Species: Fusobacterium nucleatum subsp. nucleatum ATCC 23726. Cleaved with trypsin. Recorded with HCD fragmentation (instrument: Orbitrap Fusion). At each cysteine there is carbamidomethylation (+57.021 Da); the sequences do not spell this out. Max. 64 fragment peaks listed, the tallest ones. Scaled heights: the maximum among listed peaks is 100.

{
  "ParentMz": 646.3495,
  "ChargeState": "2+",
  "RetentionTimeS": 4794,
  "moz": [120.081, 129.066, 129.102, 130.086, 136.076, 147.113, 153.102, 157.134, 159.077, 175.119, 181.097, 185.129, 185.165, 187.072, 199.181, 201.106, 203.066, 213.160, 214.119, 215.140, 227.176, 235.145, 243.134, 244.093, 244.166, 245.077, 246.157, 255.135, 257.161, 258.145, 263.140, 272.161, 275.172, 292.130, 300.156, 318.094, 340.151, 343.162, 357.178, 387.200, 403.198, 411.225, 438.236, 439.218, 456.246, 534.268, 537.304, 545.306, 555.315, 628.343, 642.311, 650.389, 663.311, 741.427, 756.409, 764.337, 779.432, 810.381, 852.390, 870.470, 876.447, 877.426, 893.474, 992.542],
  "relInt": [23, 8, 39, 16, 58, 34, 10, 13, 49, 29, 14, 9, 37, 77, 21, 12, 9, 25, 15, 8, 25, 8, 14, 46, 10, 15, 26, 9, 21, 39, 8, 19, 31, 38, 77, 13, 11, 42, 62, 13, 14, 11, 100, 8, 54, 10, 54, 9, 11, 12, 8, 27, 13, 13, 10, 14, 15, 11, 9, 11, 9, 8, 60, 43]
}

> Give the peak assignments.
438.24 is y3, 187.07 is b2, 300.16 is b3, 357.18 is int. NEI, 893.47 is y7, 136.08 is imm(Y), 456.25 is int. IVNE, 537.30 is y4, 159.08 is a2, 244.09 is int. NE, 992.54 is y8, 343.16 is int. VNE, 258.15 is y2-NH3, 129.10 is y1-H2O, 292.13 is int. YQ, 185.17 is int. IV-CO, 147.11 is y1, 275.17 is y2, 650.39 is y5, 213.16 is int. IV, 257.16 is y2-H2O, 272.16 is a3, 130.09 is y1-NH3, 779.43 is y6, 214.12 is int. VN, 243.13 is int. EI, 157.13 is int. AI-CO, 185.13 is int. AI, 876.45 is y7-NH3, 215.14 is int. EI-CO, 263.14 is int. VY, 235.15 is int. VY-CO, 642.31 is b6

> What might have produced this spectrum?
DAIVNEIVYQK 99%

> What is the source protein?
Lipoprotein (HMPREF0397_0449, D5RB64), residues 143 to 153.

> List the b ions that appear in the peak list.
b2, b3 and b6.

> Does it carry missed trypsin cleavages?
No.

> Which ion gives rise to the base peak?
The peak at m/z 438.236 belongs to y3, i.e. the last 3 residues (YQK), charge 1+.